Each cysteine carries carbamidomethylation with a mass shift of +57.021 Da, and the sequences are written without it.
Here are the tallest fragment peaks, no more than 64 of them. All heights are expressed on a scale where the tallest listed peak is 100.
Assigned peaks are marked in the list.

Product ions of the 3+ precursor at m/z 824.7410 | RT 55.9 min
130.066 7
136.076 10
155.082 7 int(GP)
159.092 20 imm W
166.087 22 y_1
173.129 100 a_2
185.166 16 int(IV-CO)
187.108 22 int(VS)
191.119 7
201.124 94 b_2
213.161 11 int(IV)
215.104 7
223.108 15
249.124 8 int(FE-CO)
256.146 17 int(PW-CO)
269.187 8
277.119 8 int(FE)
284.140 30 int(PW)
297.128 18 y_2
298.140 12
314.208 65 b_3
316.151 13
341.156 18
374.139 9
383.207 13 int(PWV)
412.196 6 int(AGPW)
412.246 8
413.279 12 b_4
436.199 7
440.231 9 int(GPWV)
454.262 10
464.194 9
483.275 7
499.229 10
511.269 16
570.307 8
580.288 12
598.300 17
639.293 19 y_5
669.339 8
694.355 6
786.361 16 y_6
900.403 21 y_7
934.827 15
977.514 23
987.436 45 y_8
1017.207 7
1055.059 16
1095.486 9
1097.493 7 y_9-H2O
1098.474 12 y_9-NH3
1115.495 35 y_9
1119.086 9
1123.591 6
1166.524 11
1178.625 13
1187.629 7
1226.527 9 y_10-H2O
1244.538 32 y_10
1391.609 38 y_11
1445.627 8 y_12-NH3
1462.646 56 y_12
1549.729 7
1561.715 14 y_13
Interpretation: SIIVSAGPWVAFEQSNFRGEMF, probability 0.99
Mods: none
Formula: C114H166N28O32S
Theoretical neutral mass: 2471.1944 Da
Explained intensity: 69%
Cleavages seen: 14 of 21
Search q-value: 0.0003
Source protein: Beta-crystallin B1 (CRYBB1, P53674)
Peptide ends: one end was not made by the enzyme

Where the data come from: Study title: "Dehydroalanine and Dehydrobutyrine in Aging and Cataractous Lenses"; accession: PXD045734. Origin (species): Homo sapiens. Protease: trypsin. Fragment spectra were generated by HCD and measured on Q Exactive.